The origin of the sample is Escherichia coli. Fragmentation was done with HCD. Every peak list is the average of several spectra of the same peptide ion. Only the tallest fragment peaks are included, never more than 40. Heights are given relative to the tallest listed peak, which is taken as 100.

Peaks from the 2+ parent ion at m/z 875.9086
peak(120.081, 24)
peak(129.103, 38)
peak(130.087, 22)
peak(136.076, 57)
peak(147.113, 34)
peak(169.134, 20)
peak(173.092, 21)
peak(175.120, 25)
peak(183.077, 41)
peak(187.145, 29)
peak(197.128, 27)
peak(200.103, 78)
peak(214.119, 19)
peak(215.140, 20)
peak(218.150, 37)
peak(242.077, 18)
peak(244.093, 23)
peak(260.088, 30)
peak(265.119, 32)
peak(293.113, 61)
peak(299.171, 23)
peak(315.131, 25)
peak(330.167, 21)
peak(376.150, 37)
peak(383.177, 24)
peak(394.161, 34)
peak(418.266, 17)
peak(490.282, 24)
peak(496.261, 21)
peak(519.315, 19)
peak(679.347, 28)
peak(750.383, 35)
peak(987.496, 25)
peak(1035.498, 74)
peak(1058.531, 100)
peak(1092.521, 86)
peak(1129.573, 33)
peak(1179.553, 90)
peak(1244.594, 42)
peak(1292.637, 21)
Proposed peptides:
#1 AQDGSLSGPGMAC[Carbamidomethyl]TTVAK, probability 99%
Formula: C70H119N21O27S2
Calculated mass: 1749.8026 Da
Source protein: Endolytic peptidoglycan transglycosylase RlpA (rlpA, P10100)
Ions assigned: y_1-H2O 129.103, y_1-NH3 130.087, y_1 147.113, b_2-NH3 183.077, b_2 200.103, y_2 218.150, int. DGS-H2O 242.077, int. QD 244.093, int. DGS 260.088, b_3 315.131, y_4 418.266, y_5 519.315, y_6 679.347, y_7 750.383, y_10 1035.498, y_11 1092.521, y_12 1179.553, y_13 1292.637